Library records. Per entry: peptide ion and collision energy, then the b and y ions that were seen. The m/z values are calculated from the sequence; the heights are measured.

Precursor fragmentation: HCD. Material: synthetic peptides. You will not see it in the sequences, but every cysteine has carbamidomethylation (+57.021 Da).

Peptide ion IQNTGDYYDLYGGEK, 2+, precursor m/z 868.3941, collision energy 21
147.113 40 y1
242.150 939 b2
276.155 10 y2
333.177 50 y3
356.193 200 b3
390.198 230 y4
457.241 180 b4
514.262 40 b5
553.262 170 y5
629.289 90 b6
666.346 100 y6
690.801 10 y12++
747.823 180 y13++
781.373 180 y7
792.352 60 b7
811.852 290 y14++
944.436 240 y8
955.416 40 b8
1070.443 40 b9
1107.499 190 y9
1183.527 40 b10
1222.526 120 y10
1279.548 420 y11
1346.590 40 b11
1380.595 280 y12
1494.638 999 y13
1589.675 20 b14

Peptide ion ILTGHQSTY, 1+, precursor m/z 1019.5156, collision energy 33
498.219 130 y4
522.303 879 b5
635.278 450 y5
650.362 999 b6
692.300 140 y6
737.394 480 b7
793.348 380 y7
838.442 290 b8

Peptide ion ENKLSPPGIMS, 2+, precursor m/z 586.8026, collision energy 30
106.050 50 y1
237.090 839 y2
244.093 30 b2
350.174 10 y3
372.188 50 b3
412.219 90 b8++
468.761 120 b9++
485.272 120 b4
504.249 140 y5
534.281 50 b10++
572.304 360 b5
601.301 999 y6
669.357 30 b6
688.333 50 y7
766.409 20 b7
823.431 330 b8
929.512 40 y9
936.515 589 b9
1067.555 20 b10

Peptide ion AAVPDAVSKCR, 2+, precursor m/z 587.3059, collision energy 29
143.081 70 b2
175.119 10 y1
242.150 70 b3
360.695 50 y6++
418.208 30 y7++
466.735 999 y8++
516.269 130 y9++
550.277 90 y4
649.345 50 y5
720.382 70 y6
835.409 50 y7
932.462 529 y8
1031.530 10 y9

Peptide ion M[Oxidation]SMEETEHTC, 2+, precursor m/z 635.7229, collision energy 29
179.048 230 y1
235.075 989 b2
280.096 230 y2
366.115 410 b3
417.155 380 y3
495.158 140 b4
518.689 60 y8++
546.198 180 y4
647.245 519 y5
776.288 659 y6
905.331 999 y7
991.350 90 b8
1036.371 749 y8
1123.403 320 y9

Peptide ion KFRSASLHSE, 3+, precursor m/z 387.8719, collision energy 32
148.060 874 y1
235.092 999 y2
339.190 225 b6++
372.151 312 y3
395.732 187 b7++
443.723 737 y8++
464.262 175 b8++
507.778 62 b9++
517.257 899 y9++
572.267 100 y5
677.373 100 b6
790.457 275 b7

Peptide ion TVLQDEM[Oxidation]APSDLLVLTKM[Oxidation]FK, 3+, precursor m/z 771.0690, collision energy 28
147.113 80 y1
201.123 949 b2
294.181 30 y2
314.207 200 b3
392.225 10 y6++
441.217 80 y3
441.760 60 y7++
442.266 70 b4
498.302 20 y8++
554.844 30 y9++
557.293 40 b5
569.312 60 y4
670.359 190 y5
739.918 310 y13++
783.443 290 y6
813.436 210 y14++
833.371 20 b7
877.957 240 y15++
882.512 200 y7
935.470 999 y16++
995.596 90 y8
999.500 320 y17++
1009.513 20 b18++
1056.042 470 y18++
1108.680 70 y9
1203.520 30 b11
1407.792 170 y12
1478.829 30 y13

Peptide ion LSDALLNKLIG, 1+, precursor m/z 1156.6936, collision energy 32
316.150 150 b3
387.187 809 b4
430.302 170 y4
500.271 729 b5
544.345 130 y5
613.356 200 b6
657.429 90 y6
727.398 100 b7
855.493 230 b8
968.578 999 b9
1081.662 290 b10

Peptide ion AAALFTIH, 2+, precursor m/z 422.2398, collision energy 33
143.081 699 b2
156.077 999 y1
214.119 320 b3
269.161 300 y2
315.684 30 y5++
370.208 200 y3
517.277 430 y4
630.361 150 y5
701.398 140 y6
772.435 30 y7

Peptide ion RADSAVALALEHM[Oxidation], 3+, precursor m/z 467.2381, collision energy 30
166.053 50 y1
273.123 30 y4++
300.659 60 b6++
303.112 440 y2
308.642 20 y5++
336.177 160 b7++
343.172 70 b3
365.184 40 y6++
392.719 50 b8++
430.204 100 b4
432.155 190 y3
450.236 200 y8++
501.242 869 b5
545.239 370 y4
549.301 360 b11++
600.310 809 b6
616.276 659 y5
671.347 999 b7
729.360 210 y6
784.431 130 b8
800.397 130 y7
855.468 80 b9
899.466 100 y8

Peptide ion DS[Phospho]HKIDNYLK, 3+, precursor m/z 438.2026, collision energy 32
147.113 999 y1
260.197 609 y2
423.260 380 y3
447.258 110 y7++
515.788 120 y8++
537.303 330 y4
652.330 410 y5
765.414 180 y6

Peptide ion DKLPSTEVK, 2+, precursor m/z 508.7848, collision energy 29
147.113 50 y1
244.129 260 b2
246.181 70 y2
330.682 20 y6++
357.213 300 b3
451.271 40 y8++
476.271 20 y4
563.304 40 y5
642.346 30 b6
660.356 999 y6
771.388 20 b7
773.440 280 y7

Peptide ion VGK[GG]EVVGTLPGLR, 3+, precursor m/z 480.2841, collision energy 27
157.097 10 b2
175.119 20 y1
221.642 210 y4++
278.184 30 y5++
314.177 20 b5++
345.224 50 y3
363.711 20 b6++
399.235 20 b3
442.277 999 y4
442.745 20 b8++
528.278 50 b4
555.361 70 y5
627.346 180 b5
656.409 50 y6
670.388 10 y12++
713.430 250 y7
726.414 70 b6
783.436 30 b7
812.499 30 y8
884.484 100 b8
997.568 10 b9